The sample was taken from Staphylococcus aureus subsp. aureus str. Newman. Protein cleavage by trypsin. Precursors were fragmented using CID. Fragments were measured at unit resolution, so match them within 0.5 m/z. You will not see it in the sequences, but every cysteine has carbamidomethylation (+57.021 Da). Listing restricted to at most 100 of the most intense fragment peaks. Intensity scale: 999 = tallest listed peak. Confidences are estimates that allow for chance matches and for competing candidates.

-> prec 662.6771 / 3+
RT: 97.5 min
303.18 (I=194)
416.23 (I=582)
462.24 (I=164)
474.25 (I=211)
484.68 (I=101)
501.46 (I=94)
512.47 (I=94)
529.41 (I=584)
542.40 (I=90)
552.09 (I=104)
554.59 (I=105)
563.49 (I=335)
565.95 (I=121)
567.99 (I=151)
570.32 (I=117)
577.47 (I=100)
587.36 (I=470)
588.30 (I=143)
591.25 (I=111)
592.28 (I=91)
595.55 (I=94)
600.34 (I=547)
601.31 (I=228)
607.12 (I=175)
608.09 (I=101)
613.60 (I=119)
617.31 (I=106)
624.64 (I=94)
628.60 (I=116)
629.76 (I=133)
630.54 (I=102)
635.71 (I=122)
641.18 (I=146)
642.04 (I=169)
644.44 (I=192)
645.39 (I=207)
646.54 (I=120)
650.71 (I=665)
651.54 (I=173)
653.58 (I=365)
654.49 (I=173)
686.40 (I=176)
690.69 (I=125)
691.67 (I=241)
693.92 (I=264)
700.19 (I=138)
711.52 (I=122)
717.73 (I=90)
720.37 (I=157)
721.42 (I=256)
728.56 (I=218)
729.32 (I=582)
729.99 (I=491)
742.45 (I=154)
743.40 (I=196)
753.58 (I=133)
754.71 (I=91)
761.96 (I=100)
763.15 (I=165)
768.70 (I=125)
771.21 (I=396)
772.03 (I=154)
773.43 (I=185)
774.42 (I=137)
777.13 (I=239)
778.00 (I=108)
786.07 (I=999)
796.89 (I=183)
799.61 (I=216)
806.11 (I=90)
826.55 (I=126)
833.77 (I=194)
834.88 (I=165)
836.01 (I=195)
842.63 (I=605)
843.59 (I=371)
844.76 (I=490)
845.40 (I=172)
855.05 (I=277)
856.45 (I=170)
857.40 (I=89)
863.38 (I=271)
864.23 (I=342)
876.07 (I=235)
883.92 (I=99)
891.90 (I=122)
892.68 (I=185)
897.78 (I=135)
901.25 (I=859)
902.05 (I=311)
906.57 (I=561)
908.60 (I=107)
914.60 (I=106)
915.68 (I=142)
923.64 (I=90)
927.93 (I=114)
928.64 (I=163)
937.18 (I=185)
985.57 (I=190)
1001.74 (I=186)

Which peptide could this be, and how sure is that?
KQELEDLESADQALLQR
Confidence in the match: very strong

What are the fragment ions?
786.07 → b_14++
842.63 → b_15++
529.41 → y_4
416.23 → y_3
729.32 → b_13++
906.57 → b_16++
600.34 → y_5
693.92 → b_12++
601.31 → y_5 isotope
728.56 → y_6
743.40 → b_6
303.18 → y_2
985.57 → b_8
856.45 → b_7
629.76 → b_11++
565.95 → y_10++
914.60 → y_8
501.46 → y_9++
857.40 → b_7 isotope

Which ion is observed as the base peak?
mz=786.07; ion=b_14++; description=the first 14 residues (KQELEDLESADQAL), charge 2+

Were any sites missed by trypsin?
1, located after K1.

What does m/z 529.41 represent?
The identity of the m/z 529.41 peak is y_4: the last 4 residues (LLQR), charge 1+.